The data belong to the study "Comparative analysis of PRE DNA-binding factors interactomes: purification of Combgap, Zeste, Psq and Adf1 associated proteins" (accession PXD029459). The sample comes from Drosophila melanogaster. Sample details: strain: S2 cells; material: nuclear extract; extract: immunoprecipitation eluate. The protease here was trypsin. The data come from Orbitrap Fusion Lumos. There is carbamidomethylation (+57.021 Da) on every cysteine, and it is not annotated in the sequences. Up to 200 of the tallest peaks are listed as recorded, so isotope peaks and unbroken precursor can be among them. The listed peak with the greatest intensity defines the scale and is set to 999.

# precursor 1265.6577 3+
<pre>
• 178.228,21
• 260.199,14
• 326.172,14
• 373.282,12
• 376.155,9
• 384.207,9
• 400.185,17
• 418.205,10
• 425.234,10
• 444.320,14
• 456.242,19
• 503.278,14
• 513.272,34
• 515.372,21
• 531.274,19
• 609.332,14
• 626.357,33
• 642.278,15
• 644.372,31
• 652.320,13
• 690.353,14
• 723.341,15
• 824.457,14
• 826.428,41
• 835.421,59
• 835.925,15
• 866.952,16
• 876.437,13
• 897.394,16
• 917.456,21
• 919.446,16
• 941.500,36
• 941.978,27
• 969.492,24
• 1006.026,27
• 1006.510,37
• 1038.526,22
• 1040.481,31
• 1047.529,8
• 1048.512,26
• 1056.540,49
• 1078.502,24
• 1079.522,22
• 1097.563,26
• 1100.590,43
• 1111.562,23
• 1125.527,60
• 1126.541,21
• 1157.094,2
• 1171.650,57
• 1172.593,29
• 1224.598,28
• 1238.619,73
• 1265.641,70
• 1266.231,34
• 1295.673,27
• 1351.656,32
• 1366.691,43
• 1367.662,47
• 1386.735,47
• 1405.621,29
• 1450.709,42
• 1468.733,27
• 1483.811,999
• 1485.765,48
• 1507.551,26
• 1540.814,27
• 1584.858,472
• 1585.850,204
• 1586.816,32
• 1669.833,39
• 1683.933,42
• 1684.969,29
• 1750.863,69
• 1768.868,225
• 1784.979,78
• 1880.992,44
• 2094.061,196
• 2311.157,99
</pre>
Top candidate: TTNTILPTSHTQASSEVIETVTPSQAEEEVVAAIIK, probability 0.90
Modifications: none
Theoretical neutral mass: 3793.9473 Da
Precursor error: +1.0 ppm
Explained intensity: 69%
Backbone bonds with an ion: 16 of 35
Protein match: A kinase anchor protein 200, isoform D (Akap200, Q86BM5)
Location: 417-452
Taxon: Drosophila melanogaster
Ion assignments: 260.199 y2, 373.282 y3, 444.320 y4, 1171.650 y11, 1386.735 y13, 1483.811 y14, 1584.858 y15, 1683.933 y16, 1784.979 y17, 531.274 b5, 644.372 b6, 1295.673 b12, 1366.691 b13, 1669.833 b16, 835.421 b16²⁺, 1768.868 b17, 941.500 b18²⁺, 1006.026 b19²⁺, 1056.540 b20²⁺, 400.185 b4-H2O, 513.272 b5-H2O, 626.357 b6-H2O, 824.457 b8-H2O, 1750.863 b17-H2O, 876.437 b17-NH3²⁺, 2094.061 b20-H2O, 1047.529 b20-H2O²⁺, 1097.563 b21-NH3²⁺, 1468.733 b28-NH3²⁺, 642.278 internal PSQAEE, 835.925 b16²⁺+i, 1585.850 y15+i